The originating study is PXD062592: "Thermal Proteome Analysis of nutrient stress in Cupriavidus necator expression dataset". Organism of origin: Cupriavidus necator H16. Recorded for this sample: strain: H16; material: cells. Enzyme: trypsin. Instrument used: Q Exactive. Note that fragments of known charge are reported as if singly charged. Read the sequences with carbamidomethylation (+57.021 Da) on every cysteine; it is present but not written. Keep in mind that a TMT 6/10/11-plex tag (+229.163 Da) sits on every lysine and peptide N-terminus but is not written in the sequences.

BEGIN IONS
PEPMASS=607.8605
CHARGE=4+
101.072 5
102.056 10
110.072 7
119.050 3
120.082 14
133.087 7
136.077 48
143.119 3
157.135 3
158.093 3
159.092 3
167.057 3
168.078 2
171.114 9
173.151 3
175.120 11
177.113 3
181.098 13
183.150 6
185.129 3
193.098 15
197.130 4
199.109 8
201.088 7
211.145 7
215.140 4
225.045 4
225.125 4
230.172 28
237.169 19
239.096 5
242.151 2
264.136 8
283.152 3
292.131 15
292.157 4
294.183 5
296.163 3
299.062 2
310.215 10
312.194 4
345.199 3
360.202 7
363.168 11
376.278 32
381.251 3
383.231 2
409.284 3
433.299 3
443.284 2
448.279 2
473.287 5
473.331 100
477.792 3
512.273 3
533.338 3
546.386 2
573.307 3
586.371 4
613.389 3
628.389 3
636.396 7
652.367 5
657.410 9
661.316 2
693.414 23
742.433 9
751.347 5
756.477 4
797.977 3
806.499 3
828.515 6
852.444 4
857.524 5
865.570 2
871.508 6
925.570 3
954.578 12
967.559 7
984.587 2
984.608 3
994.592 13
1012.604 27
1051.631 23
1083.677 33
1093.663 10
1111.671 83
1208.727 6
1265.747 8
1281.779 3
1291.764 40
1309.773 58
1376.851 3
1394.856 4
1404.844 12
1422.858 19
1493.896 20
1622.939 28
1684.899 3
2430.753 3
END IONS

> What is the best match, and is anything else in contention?
* RLESLPSVPTLAELGYPK, near certain

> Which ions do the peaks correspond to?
{"immonium E": 102.06, "immonium Y": 136.08, "int LG-CO": 143.12, "int LA-CO": 157.14, "int LG": 171.11, "int PT-H2O": 181.10, "int LP-CO": 183.15, "int LA": 185.13, "int VP": 197.13, "int PT": 199.11, "int AE": 201.09, "int LP": 211.15, "int TL": 215.14, "intact tag": 230.17, "y2²⁺": 237.17, "int PTL-H2O": 294.18, "int PTL": 312.19, "y1": 376.28, "int PTLA": 383.23, "y2": 473.33, "int PTLAE": 512.27, "y3": 636.40, "y4": 693.41, "y5": 806.50, "b5": 828.52, "b6": 925.57, "a7": 984.61, "b7-H2O": 994.59, "b7": 1012.60, "a8": 1083.68, "b8-H2O": 1093.66, "b8": 1111.67, "b9": 1208.73, "a10": 1281.78, "b10-H2O": 1291.76, "b10": 1309.77, "a11": 1394.86, "b11-H2O": 1404.84, "b11": 1422.86, "b12": 1493.90, "b13": 1622.94}

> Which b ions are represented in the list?
b5, b6, b7, b8, b9, b10, b11, b12 and b13.

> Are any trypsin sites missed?
The chain stayed uncut after R1, which makes 1.

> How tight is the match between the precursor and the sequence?
The mass error is -0.6 ppm, as the calculated m/z is 607.8608.

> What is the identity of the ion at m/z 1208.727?
The m/z 1208.727 peak is b9, meaning the first 9 residues (RLESLPSVP), charge 1+.